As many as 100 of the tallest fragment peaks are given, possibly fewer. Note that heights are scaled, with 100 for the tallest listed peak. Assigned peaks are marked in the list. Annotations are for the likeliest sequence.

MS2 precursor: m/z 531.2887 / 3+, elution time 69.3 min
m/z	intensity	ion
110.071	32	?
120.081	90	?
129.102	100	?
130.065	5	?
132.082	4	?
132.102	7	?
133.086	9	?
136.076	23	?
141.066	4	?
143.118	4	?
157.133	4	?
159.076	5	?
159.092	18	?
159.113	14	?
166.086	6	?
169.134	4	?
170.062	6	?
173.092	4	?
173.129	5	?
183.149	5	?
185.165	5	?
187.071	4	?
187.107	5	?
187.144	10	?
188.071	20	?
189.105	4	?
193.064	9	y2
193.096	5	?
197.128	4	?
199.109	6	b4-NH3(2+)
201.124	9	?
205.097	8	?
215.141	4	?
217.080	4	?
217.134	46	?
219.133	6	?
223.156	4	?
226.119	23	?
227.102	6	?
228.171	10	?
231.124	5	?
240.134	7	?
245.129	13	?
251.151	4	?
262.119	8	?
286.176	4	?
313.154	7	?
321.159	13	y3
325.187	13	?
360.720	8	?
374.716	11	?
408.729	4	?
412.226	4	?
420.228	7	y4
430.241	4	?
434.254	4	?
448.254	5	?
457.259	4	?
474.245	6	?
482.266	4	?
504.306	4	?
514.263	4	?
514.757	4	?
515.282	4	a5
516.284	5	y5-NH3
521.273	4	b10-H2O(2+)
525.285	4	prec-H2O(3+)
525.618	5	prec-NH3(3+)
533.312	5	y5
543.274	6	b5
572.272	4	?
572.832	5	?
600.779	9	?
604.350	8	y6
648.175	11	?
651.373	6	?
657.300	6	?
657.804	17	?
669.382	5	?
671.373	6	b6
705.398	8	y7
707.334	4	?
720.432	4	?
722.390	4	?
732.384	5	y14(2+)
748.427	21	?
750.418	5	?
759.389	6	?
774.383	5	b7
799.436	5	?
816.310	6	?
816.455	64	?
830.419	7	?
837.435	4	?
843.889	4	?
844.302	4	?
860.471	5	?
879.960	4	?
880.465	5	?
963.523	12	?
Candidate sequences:
  KGDIEKCLTAIVKCA (0.90)
Molecular formula: C68H122N18O21S2 | Calculated monoisotopic mass: 1590.8473 Da | Intensity explained: 10% | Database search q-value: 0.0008 | Protein's organism: Homo sapiens | Precursor neutral mass: 1590.844 Da

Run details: The study covers Escherichia coli and Homo sapiens. A549 cells infected with Salmonella enterica; MAPP proteasome-peptide isolation, proteasome pull-down and whole-cell extract; trypsin digestion for shotgun; label-free LC-MS/MS on Orbitrap Exploris 480. Conditions of this sample: strain: A549; material: cells. The peptides were analyzed without enzymatic digestion. Which instrument and fragmentation? Orbitrap Exploris 480 and HCD.